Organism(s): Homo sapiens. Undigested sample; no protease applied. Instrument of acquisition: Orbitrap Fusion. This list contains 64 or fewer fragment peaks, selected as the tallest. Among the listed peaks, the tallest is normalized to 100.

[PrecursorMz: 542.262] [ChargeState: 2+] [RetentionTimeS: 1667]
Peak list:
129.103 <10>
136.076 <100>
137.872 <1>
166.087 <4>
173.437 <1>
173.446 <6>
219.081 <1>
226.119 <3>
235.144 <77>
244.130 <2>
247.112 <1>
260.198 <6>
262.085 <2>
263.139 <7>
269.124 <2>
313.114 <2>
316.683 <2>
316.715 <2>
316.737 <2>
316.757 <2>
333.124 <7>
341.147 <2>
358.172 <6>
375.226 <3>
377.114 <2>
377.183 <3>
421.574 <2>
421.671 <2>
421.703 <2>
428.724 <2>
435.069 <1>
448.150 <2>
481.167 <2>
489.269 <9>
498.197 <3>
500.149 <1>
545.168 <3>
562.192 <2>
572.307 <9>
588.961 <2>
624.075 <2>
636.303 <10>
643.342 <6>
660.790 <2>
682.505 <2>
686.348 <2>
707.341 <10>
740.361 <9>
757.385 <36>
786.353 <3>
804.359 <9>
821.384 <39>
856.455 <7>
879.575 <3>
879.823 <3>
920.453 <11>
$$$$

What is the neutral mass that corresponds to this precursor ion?
A neutral mass of 1082.509 Da follows from (m/z − 1.00728) × 2.

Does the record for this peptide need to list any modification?
Yes, this peptide has oxidation on M5.

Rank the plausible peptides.
YVNAM[Oxidation]NDKI, firm

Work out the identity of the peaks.
136.076 (imm. Y) | 235.144 (a2) | 821.384 (y7) | 757.385 (y7-64) | 920.453 (y8) | 707.341 (y6) | 636.303 (y5) | 572.307 (y5-64) | 489.269 (y4) | 804.359 (y7-17) | 856.455 (y8-64) | 263.139 (b2) | 333.124 (internal NAM[Oxidation]) | 643.342 (y6-64) | 260.198 (y2) | 358.172 (internal NDK) | 377.183 (b3) | 375.226 (y3) | 262.085 (internal M[Oxidation]N) | 377.114 (internal M[Oxidation]ND) | 244.130 (internal DK) | 448.150 (internal AM[Oxidation]ND) | 219.081 (internal AM[Oxidation])

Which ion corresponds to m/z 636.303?
m/z 636.303 represents y5, namely the last 5 residues (MNDKI), charge 1+.